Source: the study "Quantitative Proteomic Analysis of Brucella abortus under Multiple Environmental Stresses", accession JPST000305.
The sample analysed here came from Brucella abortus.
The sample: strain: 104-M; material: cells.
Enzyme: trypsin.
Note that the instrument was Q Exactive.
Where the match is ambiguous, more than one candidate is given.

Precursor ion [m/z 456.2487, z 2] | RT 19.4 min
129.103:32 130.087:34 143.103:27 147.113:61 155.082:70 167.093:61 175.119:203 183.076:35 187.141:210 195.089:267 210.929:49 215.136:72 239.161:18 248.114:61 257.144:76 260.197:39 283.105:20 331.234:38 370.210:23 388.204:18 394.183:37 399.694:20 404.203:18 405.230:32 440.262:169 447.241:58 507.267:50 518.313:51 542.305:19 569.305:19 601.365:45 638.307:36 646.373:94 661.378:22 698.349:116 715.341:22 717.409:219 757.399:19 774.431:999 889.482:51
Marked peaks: y1 +R = 175.12, y3 +MV = 405.23, y4 +L = 518.31, y5 +Q = 646.37, y6 +A = 717.41, y7 +G = 774.43, b2 +HG = 195.09, b4 +AQ = 394.18, b5 +L = 507.27, b6 +M = 638.31, y3-NH3 = 388.20, y7-NH3 = 757.40, b3-H2O = 248.11, a2 = 167.09, precursor-H2O^2 = 447.24, int(GAQL) = 370.21
Plausible peptides:
1. HGAQLMVR, 0.99
Modifications: none
Chemical formula: C38H66N14O10S
Mass error: +2.3 ppm
Intensity explained: 63%
Bonds covered: 7 of 7
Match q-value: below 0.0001
From protein: Phosphopantetheine adenylyltransferase (coaD, Q57D42)
Protein positions: 85-92
Species: Brucella abortus
Precursor neutral mass: 910.483 Da
Residues the ladder does not order: none